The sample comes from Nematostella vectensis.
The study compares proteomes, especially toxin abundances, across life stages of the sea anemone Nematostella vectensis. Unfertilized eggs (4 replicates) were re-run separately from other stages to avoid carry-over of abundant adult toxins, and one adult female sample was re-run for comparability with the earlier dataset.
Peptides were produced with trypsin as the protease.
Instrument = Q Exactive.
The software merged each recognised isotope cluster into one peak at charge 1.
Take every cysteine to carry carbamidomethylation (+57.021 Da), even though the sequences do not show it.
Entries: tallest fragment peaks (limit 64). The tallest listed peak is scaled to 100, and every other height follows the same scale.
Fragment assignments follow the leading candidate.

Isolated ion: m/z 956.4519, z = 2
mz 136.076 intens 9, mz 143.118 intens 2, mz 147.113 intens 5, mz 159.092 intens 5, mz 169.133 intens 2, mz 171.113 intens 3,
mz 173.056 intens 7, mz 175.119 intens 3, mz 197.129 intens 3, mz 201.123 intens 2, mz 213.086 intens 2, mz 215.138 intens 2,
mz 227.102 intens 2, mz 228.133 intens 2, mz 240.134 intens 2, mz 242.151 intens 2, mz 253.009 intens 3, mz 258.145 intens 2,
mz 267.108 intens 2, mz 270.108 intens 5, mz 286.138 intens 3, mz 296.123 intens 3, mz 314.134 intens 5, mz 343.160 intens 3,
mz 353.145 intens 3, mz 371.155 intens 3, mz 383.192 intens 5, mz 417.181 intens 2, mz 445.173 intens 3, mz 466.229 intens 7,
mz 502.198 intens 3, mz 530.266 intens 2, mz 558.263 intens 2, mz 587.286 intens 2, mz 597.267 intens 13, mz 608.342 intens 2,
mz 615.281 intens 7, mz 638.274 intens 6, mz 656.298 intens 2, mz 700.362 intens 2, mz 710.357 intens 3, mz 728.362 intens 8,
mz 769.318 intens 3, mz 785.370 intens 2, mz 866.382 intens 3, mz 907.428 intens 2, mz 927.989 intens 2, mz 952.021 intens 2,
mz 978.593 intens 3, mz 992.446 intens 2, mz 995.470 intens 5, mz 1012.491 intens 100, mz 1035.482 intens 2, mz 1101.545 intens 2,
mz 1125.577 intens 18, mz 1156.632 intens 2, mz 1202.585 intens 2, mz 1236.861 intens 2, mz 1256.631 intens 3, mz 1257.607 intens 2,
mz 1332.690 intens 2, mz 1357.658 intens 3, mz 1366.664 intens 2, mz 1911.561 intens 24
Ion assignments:
m/z 147.113: y1
m/z 608.342: y5
m/z 1012.491: y8
m/z 1125.577: y9
m/z 1256.631: y10
m/z 1357.658: y11
m/z 785.370: y13 2+
m/z 173.056: b1
m/z 286.138: b2
m/z 343.160: b3
m/z 656.298: b6
m/z 995.470: y8-NH3
m/z 638.274: b6-H2O
m/z 769.318: b7-H2O
m/z 258.145: a2
m/z 143.118: internal IG-CO
m/z 171.113: internal IG
m/z 213.086: internal PD
m/z 228.133: internal NL
m/z 270.108: internal GPD
m/z 296.123: internal PDT-H2O
m/z 314.134: internal PDT
m/z 371.155: internal GPDT
m/z 383.192: internal IGPD
m/z 445.173: internal PDTM
Call: (carb)-EIGPDTMIPCFSFNLK
Conf.: very likely
Mods: carbamylation on the N-terminus
Chemical formula: C85H130N20O26S2
Calculated monoisotopic mass: 1910.8907 Da
Precursor error: -0.7 ppm
Share of listed intensity explained: 57%
Backbone bonds with an ion: 9 of 15
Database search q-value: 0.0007
Observed mass: 1910.889 Da
Stretches of unproven order: P4-D5, P9-F11, S12-L15